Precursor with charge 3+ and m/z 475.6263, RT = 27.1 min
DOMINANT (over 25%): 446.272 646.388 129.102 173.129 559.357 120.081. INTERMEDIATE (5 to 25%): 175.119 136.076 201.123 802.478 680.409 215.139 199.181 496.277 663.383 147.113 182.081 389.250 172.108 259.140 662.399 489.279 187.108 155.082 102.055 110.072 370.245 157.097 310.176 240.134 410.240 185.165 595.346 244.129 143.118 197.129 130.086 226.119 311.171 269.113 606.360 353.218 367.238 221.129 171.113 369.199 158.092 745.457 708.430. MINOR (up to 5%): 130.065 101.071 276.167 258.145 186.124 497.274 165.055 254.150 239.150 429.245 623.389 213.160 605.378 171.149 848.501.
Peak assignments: 175.12 [y1 +R], 276.17 [y2 +T], 389.25 [y3 +L], 446.27 [y4 +G], 559.36 [y5 +I], 646.39 [y6 +S], 745.46 [y7 +V], 802.48 [y8 +G], 370.25 [b3 +QKL], 623.39 [b6 +PGV], 680.41 [b7 +G], 158.09 [y1-17], 259.14 [y2-17], 186.12 [y3-18^2+], 429.25 [y4-17], 239.15 [b2-18], 240.13 [b2-17], 120.08 [b2-18^2+], 353.22 [b3-17], 254.15 [b5-17^2+], 605.38 [b6-18], 606.36 [b6-17], 662.40 [b7-18], 663.38 [b7-17], 848.50 [b9-18], 101.07 [a1], 129.10 [internal-GV-28], 143.12 [internal-IG-28], 155.08 [internal-PG], 157.10 [internal-GV], 171.11 [internal-IG], 173.13 [internal-SI-28], 187.11 [internal-VS], 197.13 [internal-LT-18], 201.12 [internal-SI], 215.14 [internal-LT], 226.12 [internal-GVS-18], 244.13 [internal-GVS], 258.15 [internal-SIG], 311.17 [internal-PGVG], 410.24 [internal-PGVGV], 497.27 [internal-PGVGVS]
Suggested sequence: QKLPGVGVSIGLTR
Match probability: 99%
Modified residues: none | Chemical formula: C63H113N19O18 | Explained intensity: 77% | Backbone bonds with an ion: 9 of 13 | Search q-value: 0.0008 | Protein's organism: Tepidanaerobacter acetatoxydans

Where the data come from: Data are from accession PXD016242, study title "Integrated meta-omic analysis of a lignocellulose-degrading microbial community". Experimental condition: organism: SEM1b microbial consortium (Ruminiclostridium thermocellum, Coprothermobacter proteolyticus, Methanothermobacter thermautotrophicus and others); material: cells from culture; medium: spruce cellulose medium; time: 38 h. The protease used was trypsin. Fragmentation by HCD; spectra measured on Q Exactive.